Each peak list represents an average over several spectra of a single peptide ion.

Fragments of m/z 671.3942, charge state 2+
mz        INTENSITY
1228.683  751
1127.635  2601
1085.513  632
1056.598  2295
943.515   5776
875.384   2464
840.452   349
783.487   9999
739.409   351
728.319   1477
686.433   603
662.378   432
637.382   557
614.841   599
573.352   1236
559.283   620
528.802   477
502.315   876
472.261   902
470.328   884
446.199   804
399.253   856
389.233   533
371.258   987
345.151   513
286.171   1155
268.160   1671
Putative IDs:
  ITALC(+57.02)PIALLEK | 99%
Modifications: carbamidomethylation on C5 | Elemental formula: C61H108N14O17S | Calculated monoisotopic mass: 1340.7738 Da | Share of listed intensity explained: 86% | Bonds covered: 9 of 11 | Stretches of unproven order: L10-K12
Assigned peaks:
b3-H2O	268.160
b3	286.171
internal ALC(+57.02)	345.151
a4	371.258
y3	389.233
b4	399.253
internal TALC(+57.02)	446.199
y8^2+	472.261
y4	502.315
y9^2+	528.802
b5	559.283
y5	573.352
y11^2+	614.841
internal PIALLE	637.382
prec-H2O^2+	662.378
y6	686.433
y7	783.487
b8	840.452
y8	943.515
y9	1056.598
y10	1127.635
y11	1228.683

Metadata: Sample: Zea mays. Fragmentation used: CID.